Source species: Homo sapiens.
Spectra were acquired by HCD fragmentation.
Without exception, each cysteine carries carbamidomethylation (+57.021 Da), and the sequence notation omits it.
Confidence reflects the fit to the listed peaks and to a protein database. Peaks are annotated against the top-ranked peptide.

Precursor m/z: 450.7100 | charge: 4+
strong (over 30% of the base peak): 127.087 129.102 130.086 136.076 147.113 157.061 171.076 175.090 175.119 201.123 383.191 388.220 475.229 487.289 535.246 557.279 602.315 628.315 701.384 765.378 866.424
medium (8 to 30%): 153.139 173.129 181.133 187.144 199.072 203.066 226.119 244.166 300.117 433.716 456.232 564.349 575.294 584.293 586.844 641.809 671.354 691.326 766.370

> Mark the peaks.
175.119: y1 +R
456.232: y4 +SHG
557.279: y5 +T
628.315: y6 +A
765.378: y7 +H
383.191: y7^2+
866.424: y8 +T
433.716: y8^2+
584.293: y11^2+ +TTV
641.809: y12^2+ +D
203.066: b2 +SD
575.294: y11-H2O^2+

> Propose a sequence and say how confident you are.
SDIAMDTTVTHATSHGR
Match confidence: probable
Could also be: none close